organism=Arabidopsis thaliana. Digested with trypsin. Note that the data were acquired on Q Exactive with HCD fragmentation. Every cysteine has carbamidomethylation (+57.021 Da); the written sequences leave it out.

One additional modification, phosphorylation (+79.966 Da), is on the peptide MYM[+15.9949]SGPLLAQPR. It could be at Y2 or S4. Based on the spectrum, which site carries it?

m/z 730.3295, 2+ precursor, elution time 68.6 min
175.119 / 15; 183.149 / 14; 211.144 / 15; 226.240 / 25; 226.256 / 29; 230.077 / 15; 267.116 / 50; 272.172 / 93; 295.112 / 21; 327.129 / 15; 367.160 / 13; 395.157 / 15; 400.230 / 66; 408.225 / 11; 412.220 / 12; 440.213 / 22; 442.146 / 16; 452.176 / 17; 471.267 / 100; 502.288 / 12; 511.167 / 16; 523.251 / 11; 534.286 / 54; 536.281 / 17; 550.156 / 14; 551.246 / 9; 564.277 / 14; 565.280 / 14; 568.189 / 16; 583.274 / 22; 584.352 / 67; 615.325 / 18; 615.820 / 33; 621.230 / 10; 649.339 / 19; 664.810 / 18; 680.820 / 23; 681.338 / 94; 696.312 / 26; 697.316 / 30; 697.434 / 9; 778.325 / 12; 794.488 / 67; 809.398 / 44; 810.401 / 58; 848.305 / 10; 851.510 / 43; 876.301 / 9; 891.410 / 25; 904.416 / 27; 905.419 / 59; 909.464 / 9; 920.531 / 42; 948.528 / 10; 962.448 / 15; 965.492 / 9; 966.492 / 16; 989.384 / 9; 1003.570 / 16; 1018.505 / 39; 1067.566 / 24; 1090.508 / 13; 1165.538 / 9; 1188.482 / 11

The location is S4: MYM[+15.9949]S[+79.9663]GPLLAQPR. Compatible with b2 at 295.112, y10²⁺ at 583.274 and y9 at 1018.505: S4. Not compatible: Y2.

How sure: 99%
Matched peaks:
- 175.119: y1
- 272.172: y2
- 400.230: y3
- 471.267: y4
- 584.352: y5
- 697.434: y6
- 794.488: y7
- 851.510: y8
- 1018.505: y9
- 1165.538: y10
- 583.274: y10²⁺
- 664.810: y11²⁺
- 295.112: b2
- 442.146: b3
- 876.301: b7
- 989.384: b8
- 1188.482: b10
- 920.531: y9-H3PO4
- 1067.566: y10-H3PO4
- 534.286: y10-H3PO4²⁺
- 615.820: y11-H3PO4²⁺
- 511.167: b4-H3PO4
- 568.189: b5-H3PO4
- 778.325: b7-H3PO4
- 891.410: b8-H3PO4
- 962.448: b9-H3PO4
- 1090.508: b10-H3PO4
- 267.116: a2
- 848.305: a7
- 681.338: p-H3PO4²⁺
- 183.149: internal-PL-CO
- 211.144: internal-PL
Looks chimeric with: DNPILPQDPYER (2+, m/z 728.86): b2 230.077, b3 327.129, b4 440.213, y4 564.277, y7 904.416